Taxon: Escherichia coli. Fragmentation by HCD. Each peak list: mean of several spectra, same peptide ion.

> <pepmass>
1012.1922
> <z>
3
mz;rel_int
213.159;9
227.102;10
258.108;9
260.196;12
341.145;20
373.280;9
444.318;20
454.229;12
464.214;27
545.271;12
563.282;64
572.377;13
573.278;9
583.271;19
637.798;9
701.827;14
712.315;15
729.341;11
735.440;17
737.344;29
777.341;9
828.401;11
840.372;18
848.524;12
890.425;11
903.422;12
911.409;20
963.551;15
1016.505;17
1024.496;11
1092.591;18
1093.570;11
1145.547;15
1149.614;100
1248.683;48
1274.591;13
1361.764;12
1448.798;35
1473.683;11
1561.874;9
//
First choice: YGDKVPENLEEQAISLVGEDLYQALIK [99%]
Modified residues: none
Calculated mass: 3033.5546 Da
Bond coverage: 20 of 26
Order taken from the database: Y1-K4, P6-N8, I26-K27
Labelled peaks: 260.196 -> y_2, 373.280 -> y_3, 444.318 -> y_4, 572.377 -> y_5, 735.440 -> y_6, 848.524 -> y_7, 963.551 -> y_8, 1092.591 -> y_9, 1149.614 -> y_10, 1248.683 -> y_11, 1361.764 -> y_12, 1448.798 -> y_13, 1561.874 -> y_14, 464.214 -> b_4, 563.282 -> b_5, 903.422 -> b_8, 1016.505 -> b_9, 1145.547 -> b_10, 573.278 -> b_10(2+), 1274.591 -> b_11, 637.798 -> b_11(2+), 701.827 -> b_12(2+), 1473.683 -> b_13, 737.344 -> b_13(2+), 545.271 -> b_5-H2O, 828.401 -> b_15-H2O(2+), 213.159 -> int(LV), 227.102 -> int(PE), 258.108 -> int(EQ), 341.145 -> int(PEN), 454.229 -> int(PENL), 583.271 -> int(PENLE), 712.315 -> int(PENLEE)